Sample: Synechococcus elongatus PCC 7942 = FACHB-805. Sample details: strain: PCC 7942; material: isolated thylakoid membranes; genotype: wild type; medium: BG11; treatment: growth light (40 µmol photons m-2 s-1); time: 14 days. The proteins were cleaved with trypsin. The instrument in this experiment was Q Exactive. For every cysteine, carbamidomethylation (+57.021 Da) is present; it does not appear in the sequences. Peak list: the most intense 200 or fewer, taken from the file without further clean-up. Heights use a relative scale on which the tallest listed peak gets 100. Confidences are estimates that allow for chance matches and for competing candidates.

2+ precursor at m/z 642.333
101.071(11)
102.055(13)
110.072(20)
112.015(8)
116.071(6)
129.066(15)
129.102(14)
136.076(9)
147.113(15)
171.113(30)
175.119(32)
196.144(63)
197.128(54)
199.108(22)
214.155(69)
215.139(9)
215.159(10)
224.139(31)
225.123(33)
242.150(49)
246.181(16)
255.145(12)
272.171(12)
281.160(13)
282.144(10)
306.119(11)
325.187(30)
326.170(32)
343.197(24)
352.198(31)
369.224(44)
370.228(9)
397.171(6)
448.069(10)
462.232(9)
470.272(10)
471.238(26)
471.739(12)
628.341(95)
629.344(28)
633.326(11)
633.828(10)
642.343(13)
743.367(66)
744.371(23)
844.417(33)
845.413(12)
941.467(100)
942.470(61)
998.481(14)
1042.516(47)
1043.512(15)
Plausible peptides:
1. QLTPTN(+0.98)GTTPPR (confident, 99%)
PTMs: deamidation on N6
Theoretical neutral mass: 1282.6517 Da
Share of listed intensity explained: 81%
Backbone bonds with an ion: 9 of 11
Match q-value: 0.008
Observed mass: 1282.651 Da
Residues whose order the peaks leave open: Q1-L2, G7-T8
Annotation: 101.071 = a1, 171.113 = internal TP-CO, 175.119 = y1, 197.128 = internal LT-H2O, 199.108 = internal TP, 214.155 = a2, 215.139 = internal LT, 215.159 = a2 isotope, 224.139 = b2-H2O, 225.123 = b2-NH3, 242.150 = b2, 255.145 = y2-NH3, 272.171 = y2, 325.187 = b3-H2O, 326.170 = b3-NH3, 343.197 = b3, 352.198 = y3-NH3, 369.224 = y3, 370.228 = y3 isotope, 462.232 = y9-H2O^2, 470.272 = y4, 471.238 = y9^2, 471.739 = y9^2 isotope, 628.341 = y6, 629.344 = y6 isotope, 633.326 = precursor-H2O^2, 633.828 = precursor-H2O^2 isotope, 743.367 = y7, 744.371 = y7 isotope, 844.417 = y8, 845.413 = y8 isotope, 941.467 = y9, 942.470 = y9 isotope, 1042.516 = y10, 1043.512 = y10 isotope